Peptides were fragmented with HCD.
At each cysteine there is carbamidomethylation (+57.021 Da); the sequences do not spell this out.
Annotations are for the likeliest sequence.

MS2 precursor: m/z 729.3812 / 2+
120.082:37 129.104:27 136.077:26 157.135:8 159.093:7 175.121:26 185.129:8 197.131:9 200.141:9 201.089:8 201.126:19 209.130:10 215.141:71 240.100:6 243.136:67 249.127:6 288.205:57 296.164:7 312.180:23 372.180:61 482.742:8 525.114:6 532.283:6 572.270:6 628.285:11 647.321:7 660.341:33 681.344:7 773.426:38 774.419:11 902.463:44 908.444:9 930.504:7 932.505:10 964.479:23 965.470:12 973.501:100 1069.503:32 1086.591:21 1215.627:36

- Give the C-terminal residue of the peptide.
  It is arginine (R).

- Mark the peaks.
  157.135 int IA-CO, 175.121 y1, 185.129 int IA, 201.089 int AE, 215.141 a2, 243.136 b2, 288.205 y2, 372.180 b3, 532.283 y4, 660.341 y5, 773.426 y6, 902.463 y7, 973.501 y8, 1086.591 y9, 1215.627 y10

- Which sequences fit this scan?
    LEEIAELQEDIR, 99%

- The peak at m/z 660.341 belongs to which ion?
  Assignment for m/z 660.341: y5, i.e. the last 5 residues (QEDIR), charge 1+.

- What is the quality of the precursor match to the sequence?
  The m/z calculates to 729.3777, so the error is +4.7 ppm.

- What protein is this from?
  Tektin-2 (TEKT2, Q9UIF3), residues 287 to 298.